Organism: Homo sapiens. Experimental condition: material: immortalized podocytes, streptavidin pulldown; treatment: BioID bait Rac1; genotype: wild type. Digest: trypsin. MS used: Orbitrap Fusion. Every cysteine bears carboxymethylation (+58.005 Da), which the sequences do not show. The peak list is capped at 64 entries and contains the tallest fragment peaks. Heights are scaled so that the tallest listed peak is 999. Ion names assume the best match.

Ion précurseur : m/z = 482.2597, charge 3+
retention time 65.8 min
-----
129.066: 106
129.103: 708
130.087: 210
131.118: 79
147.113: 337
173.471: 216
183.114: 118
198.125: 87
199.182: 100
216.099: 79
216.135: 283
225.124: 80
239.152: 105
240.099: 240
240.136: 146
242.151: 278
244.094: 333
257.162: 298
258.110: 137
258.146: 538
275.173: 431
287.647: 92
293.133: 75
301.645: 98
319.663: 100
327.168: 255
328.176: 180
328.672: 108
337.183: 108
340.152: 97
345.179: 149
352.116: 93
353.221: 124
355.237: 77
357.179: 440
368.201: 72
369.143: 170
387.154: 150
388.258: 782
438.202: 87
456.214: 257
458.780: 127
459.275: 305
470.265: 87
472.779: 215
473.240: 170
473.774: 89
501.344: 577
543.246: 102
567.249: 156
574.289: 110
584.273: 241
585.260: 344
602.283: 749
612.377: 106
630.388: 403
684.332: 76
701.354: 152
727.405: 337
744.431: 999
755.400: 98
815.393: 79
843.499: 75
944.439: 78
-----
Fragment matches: 147.11 y1 +K, 275.17 y2 +Q, 388.26 y3 +L, 501.34 y4 +L, 630.39 y5 +E, 744.43 y6 +N, 843.50 y7 +V, 216.14 b2 +SK, 345.18 b3 +E, 473.24 b4 +Q, 602.28 b5 +E, 301.65 b5++, 701.35 b6 +V, 815.39 b7 +N, 944.44 b8 +E, 129.10 y1-H2O, 130.09 y1-NH3, 257.16 y2-H2O, 258.15 y2-NH3, 612.38 y5-H2O, 727.41 y6-NH3, 198.13 b2-H2O, 327.17 b3-H2O, 456.21 b4-NH3, 584.27 b5-H2O, 585.26 b5-NH3, 293.13 b5-NH3++, 684.33 b6-NH3, 574.29 a5, 216.10 int. NE-CO, 240.10 int. EQ-H2O, 242.15 int. LQ, 244.09 int. NE, 258.11 int. EQ, 355.24 int. LLQ, 357.18 int. QEV, 369.14 int. EQE-H2O, 387.15 int. EQE, 470.27 int. NELL
Proposed sequence: SKEQEVNELLQK
Posterior probability: 0.99
Could also be: none in contention
Theoretical neutral mass: 1443.7569 Da
Mass error: +0.2 ppm
Intensity explained: 78%
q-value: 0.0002
Protein: Ankycorbin (RAI14, Q9P0K7)
Observed mass: 1443.757 Da
Residues the ladder does not order: S1-K2